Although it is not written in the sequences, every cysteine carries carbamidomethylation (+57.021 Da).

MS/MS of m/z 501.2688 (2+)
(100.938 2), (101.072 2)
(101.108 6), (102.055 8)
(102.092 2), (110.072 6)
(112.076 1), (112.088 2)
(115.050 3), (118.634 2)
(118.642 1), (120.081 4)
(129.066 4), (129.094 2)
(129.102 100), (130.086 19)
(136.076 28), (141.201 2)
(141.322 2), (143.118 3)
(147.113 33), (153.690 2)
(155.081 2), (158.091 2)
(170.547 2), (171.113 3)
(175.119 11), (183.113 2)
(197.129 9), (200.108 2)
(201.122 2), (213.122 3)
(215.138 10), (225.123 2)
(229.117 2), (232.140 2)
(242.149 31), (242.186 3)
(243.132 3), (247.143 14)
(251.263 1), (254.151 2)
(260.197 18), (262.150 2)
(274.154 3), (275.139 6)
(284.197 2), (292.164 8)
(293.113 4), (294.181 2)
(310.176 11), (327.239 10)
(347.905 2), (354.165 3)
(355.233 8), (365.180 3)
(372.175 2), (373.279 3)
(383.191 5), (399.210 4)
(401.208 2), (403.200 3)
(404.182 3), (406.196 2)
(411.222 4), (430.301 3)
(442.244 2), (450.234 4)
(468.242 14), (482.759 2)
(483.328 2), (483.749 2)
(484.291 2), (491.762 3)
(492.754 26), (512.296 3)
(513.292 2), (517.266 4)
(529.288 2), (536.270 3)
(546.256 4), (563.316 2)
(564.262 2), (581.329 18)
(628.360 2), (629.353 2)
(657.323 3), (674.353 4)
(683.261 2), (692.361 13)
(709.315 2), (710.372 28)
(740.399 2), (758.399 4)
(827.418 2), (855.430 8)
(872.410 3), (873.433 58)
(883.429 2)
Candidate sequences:
1) KYELGTYK [near certain, 99%]
Elemental formula: C47H72N10O14; Calculated monoisotopic mass: 1000.5229 Da; Matched intensity: 64%; Cleavages seen: 7 of 7; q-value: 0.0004; Neutral mass: 1000.523 Da
Labelled peaks: y(1) = 147.113; y(2) = 310.176; y(3) = 411.222; y(4) = 468.242; y(5) = 581.329; y(6) = 710.372; y(7) = 873.433; b(2) = 292.164; b(6) = 692.361; b(7) = 855.430; y(1)-H2O = 129.102; y(1)-NH3 = 130.086; y(4)-H2O = 450.234; y(5)-H2O = 563.316; b(2)-H2O = 274.154; b(2)-NH3 = 275.139; b(3)-H2O = 403.200; b(3)-NH3 = 404.182; b(4)-NH3 = 517.266; b(6)-H2O = 674.353; a(1) = 101.108; precursor-NH3²⁺ = 492.754; internal LG-CO = 143.118; internal LG = 171.113; internal EL-CO = 215.138; internal EL-H2O = 225.123; internal EL = 243.132; internal YE = 293.113; internal YEL = 406.196; Imm-E = 102.055; Imm-Y = 136.076

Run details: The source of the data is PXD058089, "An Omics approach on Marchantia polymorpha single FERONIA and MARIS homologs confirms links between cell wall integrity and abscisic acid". In terms of species, the sample is from Marchantia polymorpha. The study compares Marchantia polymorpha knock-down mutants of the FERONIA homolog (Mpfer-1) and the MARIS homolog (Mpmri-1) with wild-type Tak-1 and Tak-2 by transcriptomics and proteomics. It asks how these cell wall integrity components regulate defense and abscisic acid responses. Recorded for this sample: run type: fraction series; material: thallus with rhizoids; pooled conditions: Tak-1, Tak-2, Mpfer-1, Mpmri-1; extract: strong cation exchange fractionation; fraction: SCX fraction 8. The digestion used trypsin. Spectra were recorded on Q Exactive Plus using HCD fragmentation.